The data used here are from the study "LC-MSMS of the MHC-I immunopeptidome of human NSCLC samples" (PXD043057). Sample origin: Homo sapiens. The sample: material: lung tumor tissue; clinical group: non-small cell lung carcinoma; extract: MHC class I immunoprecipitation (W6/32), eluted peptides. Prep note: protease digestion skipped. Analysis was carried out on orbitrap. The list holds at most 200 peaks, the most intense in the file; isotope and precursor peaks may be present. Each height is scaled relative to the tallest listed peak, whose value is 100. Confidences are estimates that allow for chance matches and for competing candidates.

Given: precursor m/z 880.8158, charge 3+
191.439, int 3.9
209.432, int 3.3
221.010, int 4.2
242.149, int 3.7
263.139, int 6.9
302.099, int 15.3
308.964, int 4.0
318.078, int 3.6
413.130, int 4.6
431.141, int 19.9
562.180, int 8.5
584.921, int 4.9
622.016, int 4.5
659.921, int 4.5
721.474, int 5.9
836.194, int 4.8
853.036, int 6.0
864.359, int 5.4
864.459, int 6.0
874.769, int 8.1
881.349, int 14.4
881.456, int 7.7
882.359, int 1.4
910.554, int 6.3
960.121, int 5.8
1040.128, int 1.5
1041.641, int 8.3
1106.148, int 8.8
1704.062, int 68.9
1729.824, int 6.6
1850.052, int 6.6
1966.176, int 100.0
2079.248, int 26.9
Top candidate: [Acetyl]-SGDEMIFDPTMSKKKKKKKKPF
P(correct): 90%
Molecular formula: C119H198N30O33S2
Explained intensity: 65%
Bonds covered: 6 of 21
Taxon: Homo sapiens
Order not shown by the fragments: S1-D3, F7-D8, P9-K20, P21-F22
Fragment matches:
263.14,y2+
1704.06,y14+
1966.18,y16+
2079.25,y17+
1040.13,y17++
302.10,b3+
431.14,b4+
562.18,b5+
413.13,b4-H2O+